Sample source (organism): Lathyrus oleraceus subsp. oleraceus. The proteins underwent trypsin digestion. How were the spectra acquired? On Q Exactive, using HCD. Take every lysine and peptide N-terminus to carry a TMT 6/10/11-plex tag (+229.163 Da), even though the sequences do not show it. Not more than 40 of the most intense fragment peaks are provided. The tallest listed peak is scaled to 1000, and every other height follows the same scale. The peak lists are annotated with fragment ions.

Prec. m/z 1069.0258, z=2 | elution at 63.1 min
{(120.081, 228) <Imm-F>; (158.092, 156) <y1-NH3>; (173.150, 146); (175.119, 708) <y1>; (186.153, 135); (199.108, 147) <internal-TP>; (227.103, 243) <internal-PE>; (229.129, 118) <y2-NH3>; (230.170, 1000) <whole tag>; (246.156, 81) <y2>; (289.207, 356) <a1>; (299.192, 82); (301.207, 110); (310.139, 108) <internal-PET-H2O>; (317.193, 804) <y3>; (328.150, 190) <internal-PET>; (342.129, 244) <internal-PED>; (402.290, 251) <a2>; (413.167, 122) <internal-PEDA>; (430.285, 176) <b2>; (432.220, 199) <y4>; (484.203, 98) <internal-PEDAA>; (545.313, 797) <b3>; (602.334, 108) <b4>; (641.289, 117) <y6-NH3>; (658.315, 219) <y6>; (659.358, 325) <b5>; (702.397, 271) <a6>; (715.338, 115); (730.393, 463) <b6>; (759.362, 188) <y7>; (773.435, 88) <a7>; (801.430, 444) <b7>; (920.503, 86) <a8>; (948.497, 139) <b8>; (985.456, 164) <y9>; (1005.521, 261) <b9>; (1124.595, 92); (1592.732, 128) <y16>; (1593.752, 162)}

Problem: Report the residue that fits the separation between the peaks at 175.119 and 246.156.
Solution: The spacing of 71.037 matches alanine (A), whose residue mass is 71.037.

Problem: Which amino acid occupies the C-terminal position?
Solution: Residue: arginine (R).

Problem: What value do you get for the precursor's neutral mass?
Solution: The m/z less the proton mass (1.00728), all multiplied by 2, is 2136.037 Da.

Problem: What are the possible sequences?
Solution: SIDGGAAFGFPETPEDAAR
Assignment confidence: 99%

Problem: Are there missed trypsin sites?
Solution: No site was missed.

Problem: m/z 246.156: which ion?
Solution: That's y2 at m/z 246.156, in other words the last 2 residues (AR), charge 1+.

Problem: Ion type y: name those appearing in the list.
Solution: y1, y2, y3, y4, y6, y7, y9 and y16.

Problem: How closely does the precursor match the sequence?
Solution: The expected m/z is 1069.0236, making the error +2.1 ppm.